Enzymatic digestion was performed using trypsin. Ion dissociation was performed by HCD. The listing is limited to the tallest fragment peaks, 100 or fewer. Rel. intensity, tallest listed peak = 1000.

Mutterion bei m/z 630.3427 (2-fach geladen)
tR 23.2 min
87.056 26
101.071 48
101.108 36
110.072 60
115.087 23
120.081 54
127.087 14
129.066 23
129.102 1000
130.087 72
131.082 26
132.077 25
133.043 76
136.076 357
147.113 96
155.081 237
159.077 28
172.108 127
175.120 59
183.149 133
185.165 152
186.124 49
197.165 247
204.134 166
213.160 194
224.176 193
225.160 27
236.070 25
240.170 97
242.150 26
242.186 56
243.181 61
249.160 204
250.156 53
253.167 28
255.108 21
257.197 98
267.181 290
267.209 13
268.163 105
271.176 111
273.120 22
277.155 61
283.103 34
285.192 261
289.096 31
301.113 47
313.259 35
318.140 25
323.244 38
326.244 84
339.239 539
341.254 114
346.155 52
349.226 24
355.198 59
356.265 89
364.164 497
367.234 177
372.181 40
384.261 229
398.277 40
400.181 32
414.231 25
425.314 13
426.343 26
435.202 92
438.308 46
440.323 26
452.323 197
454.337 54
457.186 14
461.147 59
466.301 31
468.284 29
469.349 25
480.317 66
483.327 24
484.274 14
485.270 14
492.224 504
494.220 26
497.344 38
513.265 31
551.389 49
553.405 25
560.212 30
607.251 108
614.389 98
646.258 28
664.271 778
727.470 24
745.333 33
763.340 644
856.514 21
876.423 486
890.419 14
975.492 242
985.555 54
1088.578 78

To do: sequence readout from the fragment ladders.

Charge 2+ and m/z 630.3427 put the neutral mass of the precursor at 1258.671 Da.

y ions read from the C-terminal end; the starting point is water plus a proton (19.018):
y1 147.113: +128.095 = K
y2 204.134: +57.021 = G
y3 364.164: +160.030 = C(+57.02)
y4 435.202: +71.038 = A
y5 492.224: +57.022 = G
y6 607.251: +115.027 = D
y7 664.271: +57.020 = G
y8 763.340: +99.069 = V
y9 876.423: +113.083 = L/I
y10 975.492: +99.069 = V
y11 1088.578: +113.086 = L/I
Last y ion to MH+: 171.10 = K with the terminal +43.01

From the N-terminus, the b series, with one proton (1.007) as its origin:
b1 172.108: +171.101 = K with the terminal +43.01
b2 285.192: +113.084 = L/I
b3 384.261: +99.069 = V
b4 497.344: +113.083 = L/I

The matching sequence is [+43.0058]-KLVIVGDGAC[+57.0215]GK, which has a calculated mass of 1258.670 Da. The steps do not tell L from I, so the letters chosen there are not shown by the ladders.

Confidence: almost certain, 99%
Peak annotations:
- 101.071: internal GA-CO
- 101.108: Imm-K
- 129.066: internal GA
- 129.102: y1-H2O
- 130.087: y1-NH3
- 133.043: Imm-C(cam)
- 147.113: y1
- 172.108: b1
- 185.165: internal LV-CO
- 186.124: y2-H2O
- 204.134: y2
- 213.160: internal LV
- 257.197: a2
- 267.181: b2-H2O
- 268.163: b2-NH3
- 285.192: b2
- 289.096: internal GAC[+57.0215]
- 301.113: internal GDGA
- 326.244: internal LVI
- 346.155: y3-H2O
- 356.265: a3
- 364.164: y3
- 367.234: b3-NH3
- 384.261: b3
- 425.314: internal LVIV
- 435.202: y4
- 469.349: a4
- 480.317: b4-NH3
- 492.224: y5
- 497.344: b4
- 607.251: y6
- 646.258: y7-H2O
- 664.271: y7
- 745.333: y8-H2O
- 763.340: y8
- 876.423: y9
- 975.492: y10
- 1088.578: y11